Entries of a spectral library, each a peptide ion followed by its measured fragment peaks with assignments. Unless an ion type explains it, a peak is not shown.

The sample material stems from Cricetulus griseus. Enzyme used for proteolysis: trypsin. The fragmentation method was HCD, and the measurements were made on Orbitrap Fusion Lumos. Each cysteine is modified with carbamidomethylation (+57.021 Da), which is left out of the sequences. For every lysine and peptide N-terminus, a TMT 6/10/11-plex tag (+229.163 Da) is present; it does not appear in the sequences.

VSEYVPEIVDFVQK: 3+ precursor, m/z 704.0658
120.081, 26 (imm. F) | 136.076, 10 (imm. Y) | 230.171, 48 (cleaved tag) | 301.244, 4 (a1) | 328.188, 4 (internal-IVD) | 329.239, 9 (b1) | 340.188, 15 (internal-PEI) | 362.172, 3 (internal-VDF)
376.277, 61 (y1) | 416.271, 5 (b2) | 439.256, 3 (internal-VPEI) | 486.325, 5 (y2-18) | 487.309, 14 (y2-17) | 504.335, 60 (y2) | 517.320, 5 (a3) | 545.314, 35 (b3)
554.283, 11 (internal-PEIVD) | 603.404, 29 (y3) | 680.382, 14 (a4) | 708.377, 81 (b4) | 750.472, 16 (y4) | 779.451, 16 (a5) | 807.446, 100 (b5) | 865.499, 24 (y5)
964.567, 9 (y6) | 1005.545, 5 (a7) | 1033.541, 40 (b7) | 1146.624, 6 (b8) | 1360.719, 4 (b10)
Match probability: 0.99

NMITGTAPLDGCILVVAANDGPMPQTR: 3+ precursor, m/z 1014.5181
133.043, 5 (imm. C(cam)) | 169.097, 2 (internal-AP) | 175.119, 12 (y1) | 183.149, 8 (internal-PL-28) | 211.144, 8 (internal-PL) | 218.060, 4 (internal-GC) | 226.119, 11 (internal-PQ) | 230.170, 57 (cleaved tag)
242.150, 3 (internal-VAA) | 276.167, 5 (y2) | 326.171, 23 (internal-PLD) | 327.166, 3 (internal-PQT) | 331.143, 3 (internal-GCI) | 344.214, 7 (b1) | 383.194, 8 (internal-PLDG) | 447.258, 4 (a2)
475.253, 13 (b2) | 484.252, 12 (y4-17) | 501.278, 25 (y4) | 543.224, 5 (internal-PLDGC) | 588.338, 22 (b3) | 656.308, 3 (internal-PLDGCI) | 689.386, 11 (b4) | 729.371, 10 (y6)
746.407, 10 (b5) | 768.381, 3 (y7-18) | 769.365, 4 (y7-17) | 786.393, 79 (y7) | 819.460, 8 (a6) | 829.444, 12 (b6-18) | 847.454, 39 (b6) | 890.498, 8 (a7)
900.481, 20 (b7-18) | 901.419, 5 (y8) | 918.491, 100 (b7) | 1086.500, 15 (y10) | 1128.627, 9 (b9) | 1140.513, 4 (y11-17) | 1157.536, 22 (y11) | 1238.594, 3 (y12-18)
1243.655, 9 (b10) | 1256.606, 22 (y12) | 1300.675, 8 (b11) | 1355.674, 12 (y13) | 1432.716, 4 (a12) | 1460.707, 7 (b12) | 1468.759, 6 (y14)
Match probability: 0.99

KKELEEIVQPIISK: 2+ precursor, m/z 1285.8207
183.149, 7 (internal-PI-28) | 211.144, 6 (internal-PI) | 230.170, 100 (cleaved tag) | 339.203, 6 (internal-QPI) | 376.276, 32 (y1) | 463.308, 59 (y2) | 559.434, 9 (a1) | 576.392, 38 (y3)
587.429, 26 (b1) | 689.476, 4 (y4) | 779.496, 27 (b7(2+)) | 779.996, 37 (b7(2+) M+1) | 786.529, 69 (y5) | 829.030, 25 (b8(2+)) | 829.532, 31 (b8(2+) M+1) | 893.058, 26 (b9(2+))
893.560, 56 (b9(2+) M+1) | 896.577, 4 (y6-18) | 897.563, 13 (y6-17) | 914.588, 11 (y6) | 916.691, 7 (a2) | 944.686, 14 (b2) | 1013.657, 8 (y7) | 1045.734, 12 (a3)
1073.729, 24 (b3) | 1126.740, 4 (y8) | 1158.820, 8 (a4) | 1186.813, 10 (b4) | 1255.781, 3 (y9) | 1277.316, 5 (prec-17(2+)) | 1287.864, 6 (a5) | 1315.857, 23 (b5)
1416.904, 14 (a6) | 1444.899, 48 (b6) | 1529.988, 10 (a7) | 1530.990, 12 (a7 M+1) | 1557.983, 29 (b7) | 1558.985, 33 (b7 M+1) | 1657.052, 19 (b8) | 1658.055, 30 (b8 M+1)
1757.113, 6 (a9) | 1758.117, 9 (a9 M+1) | 1785.109, 22 (b9) | 1786.113, 38 (b9 M+1) | 1995.241, 3 (b11) | 1996.244, 6 (b11 M+1)
Match probability: 0.99